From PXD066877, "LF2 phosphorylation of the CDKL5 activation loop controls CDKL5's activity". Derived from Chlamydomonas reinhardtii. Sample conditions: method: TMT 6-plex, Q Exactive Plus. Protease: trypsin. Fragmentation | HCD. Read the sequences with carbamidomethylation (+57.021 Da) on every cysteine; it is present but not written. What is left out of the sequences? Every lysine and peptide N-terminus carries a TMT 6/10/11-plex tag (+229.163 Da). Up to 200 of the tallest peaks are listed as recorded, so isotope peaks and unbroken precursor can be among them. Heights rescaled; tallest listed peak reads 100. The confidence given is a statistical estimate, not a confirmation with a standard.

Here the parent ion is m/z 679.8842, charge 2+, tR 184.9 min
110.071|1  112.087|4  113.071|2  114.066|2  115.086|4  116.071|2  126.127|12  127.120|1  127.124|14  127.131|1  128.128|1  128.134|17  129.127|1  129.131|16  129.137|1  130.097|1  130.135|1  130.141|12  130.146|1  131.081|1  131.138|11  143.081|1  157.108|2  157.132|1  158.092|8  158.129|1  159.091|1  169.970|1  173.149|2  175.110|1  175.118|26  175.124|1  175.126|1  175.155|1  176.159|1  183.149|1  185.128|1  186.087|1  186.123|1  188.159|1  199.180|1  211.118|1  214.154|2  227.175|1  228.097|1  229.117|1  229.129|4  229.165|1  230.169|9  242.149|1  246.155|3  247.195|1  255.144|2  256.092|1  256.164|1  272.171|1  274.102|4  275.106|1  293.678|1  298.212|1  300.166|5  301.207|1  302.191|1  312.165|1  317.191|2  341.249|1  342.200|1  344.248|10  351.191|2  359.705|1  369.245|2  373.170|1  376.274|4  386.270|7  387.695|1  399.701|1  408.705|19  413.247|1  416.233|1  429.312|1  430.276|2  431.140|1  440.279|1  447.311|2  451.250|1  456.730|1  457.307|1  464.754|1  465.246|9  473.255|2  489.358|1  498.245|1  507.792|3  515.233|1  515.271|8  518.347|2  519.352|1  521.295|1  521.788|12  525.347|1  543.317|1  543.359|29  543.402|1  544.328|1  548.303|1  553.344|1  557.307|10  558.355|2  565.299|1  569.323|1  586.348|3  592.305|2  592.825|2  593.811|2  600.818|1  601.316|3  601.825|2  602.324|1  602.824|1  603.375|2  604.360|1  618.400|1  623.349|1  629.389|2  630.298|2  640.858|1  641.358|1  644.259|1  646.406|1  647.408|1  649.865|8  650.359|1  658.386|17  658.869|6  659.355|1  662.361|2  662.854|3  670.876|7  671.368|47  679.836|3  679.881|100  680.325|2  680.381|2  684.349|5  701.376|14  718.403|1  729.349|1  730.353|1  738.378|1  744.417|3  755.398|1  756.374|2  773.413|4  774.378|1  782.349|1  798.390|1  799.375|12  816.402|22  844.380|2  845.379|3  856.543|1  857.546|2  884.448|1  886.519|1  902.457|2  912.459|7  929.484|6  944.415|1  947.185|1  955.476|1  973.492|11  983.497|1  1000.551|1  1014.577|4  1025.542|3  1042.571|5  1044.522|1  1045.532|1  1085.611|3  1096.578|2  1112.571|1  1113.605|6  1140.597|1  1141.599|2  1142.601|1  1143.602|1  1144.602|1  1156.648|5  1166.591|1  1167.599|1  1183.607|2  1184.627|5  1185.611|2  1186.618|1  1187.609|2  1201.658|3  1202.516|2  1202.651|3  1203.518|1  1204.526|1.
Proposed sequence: RAEDDLLAAR (prob. 0.99)
Chemical formula: C54[13C]4H100N17[15N]O19
Theoretical neutral mass: 1357.7517 Da
Precursor mass error: +1.6 ppm
Matched intensity: 76%
Bond coverage: 9 of 9
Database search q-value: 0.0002
Neutral mass: 1357.754 Da
Peak annotations:
| m/z | ion |
|---|---|
| 679.881 | precursor 2+ |
| 671.368 | precursor-NH3 2+ |
| 543.359 | y5 |
| 175.118 | y1 |
| 816.402 | b5 |
| 408.705 | b5 2+ |
| 658.386 | y6 |
| 128.134 | reporter |
| 129.131 | reporter |
| 701.376 | b4 |
| 127.124 | reporter |
| 126.127 | reporter |
| 130.141 | reporter |
| 799.375 | b5-NH3 |
| 521.788 | b7 2+ |
| 973.492 | y9 |
| 131.138 | reporter |
| 557.307 | b8 2+ |
| 465.246 | b6 2+ |
| 230.169 | cleaved tag |
| 158.092 | y1-NH3 |
| 670.876 | precursor-H2O 2+ |
| 912.459 | b6-NH3 |
| 386.270 | b1 |
| 929.484 | b6 |
| 1113.605 | b8 |
| 684.349 | b4-NH3 |
| 1042.571 | b7 |
| 300.166 | y3-NH3 |
| 229.129 | y2-NH3 |
| 1014.577 | a7 |
| 115.086 | int AA-CO |
| 773.413 | y7 |
| 112.087 | immonium R-NH3 |
| 586.348 | b3 |
| 246.155 | y2 |
| 1085.611 | a8 |
| 1025.542 | b7-NH3 |
| 1096.578 | b8-NH3 |
| 902.457 | y8 |
| 317.191 | y3 |
| 592.825 | b9 2+ |
| 680.381 | precursor 2+ M+1 |
| 430.276 | y4 |
| 157.108 | y1-H2O |
| 558.355 | a3 |
| 129.137 | reporter |
| 143.081 | int AA |
| 798.390 | b5-H2O |
| 413.247 | y4-NH3 |
| 229.117 | int DL |
| 457.307 | b2 |
| 130.135 | reporter |
| 227.175 | int LL |
| 641.358 | y6-NH3 |
| 955.476 | y9-H2O |
| 127.131 | reporter |
| 429.312 | a2 |
| 440.279 | b2-NH3 |
| 399.701 | b5-H2O 2+ |
| 130.146 | reporter |
| 548.303 | b8-H2O 2+ |
| 569.323 | b3-NH3 |
| 298.212 | int LLA |
| 199.180 | int LL-CO |
| 128.128 | reporter |
| 884.448 | y8-H2O |
| 129.127 | reporter |
| 342.200 | int DLL |
| 431.140 | int AEDD |
| 127.120 | reporter |
| 185.128 | int LA |
| 256.164 | int LAA |
| 755.398 | y7-H2O |
| 456.730 | b6-NH3 2+ |
| 157.132 | int LA-CO |
Probable second peptide in the scan: GEAAGDDWGPR/2 at m/z 680.33, with y2 272.171, b2 416.233, y4 515.271, y5 630.298, b6 730.353, b7 845.379, y9 944.415